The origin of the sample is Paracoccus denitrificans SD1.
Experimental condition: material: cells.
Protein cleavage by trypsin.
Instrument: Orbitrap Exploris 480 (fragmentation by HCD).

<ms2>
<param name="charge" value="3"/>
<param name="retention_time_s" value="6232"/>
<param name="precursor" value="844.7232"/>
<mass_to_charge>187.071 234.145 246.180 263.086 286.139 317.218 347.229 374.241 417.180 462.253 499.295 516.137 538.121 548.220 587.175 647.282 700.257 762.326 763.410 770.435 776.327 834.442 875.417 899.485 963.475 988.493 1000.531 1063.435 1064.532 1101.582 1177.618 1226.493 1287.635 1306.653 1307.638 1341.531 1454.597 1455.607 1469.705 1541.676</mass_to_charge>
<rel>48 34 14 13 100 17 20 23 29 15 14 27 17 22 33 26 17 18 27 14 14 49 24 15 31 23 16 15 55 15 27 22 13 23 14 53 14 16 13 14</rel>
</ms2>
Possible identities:
#1 DAVMMVESEAYELTEAEM(+15.99)LGAVK | firm, 99%
Elemental formula: C107H174N24O40S3
Theoretical neutral mass: 2531.1481 Da
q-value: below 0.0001
Species: Paracoccus denitrificans
Explained peaks:
m/z 246.180: y2+ +VK
m/z 317.218: y3+ +A
m/z 374.241: y4+ +G
m/z 763.410: y7+ +EM(+15.99)L
m/z 834.442: y8+ +A
m/z 963.475: y9+ +E
m/z 1064.532: y10+ +T
m/z 1177.618: y11+ +L
m/z 1306.653: y12+ +E
m/z 1469.705: y13+ +Y
m/z 187.071: b2+ +DA
m/z 286.139: b3+ +V
m/z 417.180: b4+ +M
m/z 548.220: b5+ +M
m/z 647.282: b6+ +V
m/z 776.327: b7+ +E
m/z 1063.435: b10+ +SEA
m/z 1226.493: b11+ +Y
m/z 770.435: y8-CH4SO+
m/z 899.485: y9-CH4SO+
m/z 1000.531: y10-CH4SO+
m/z 263.086: internal MM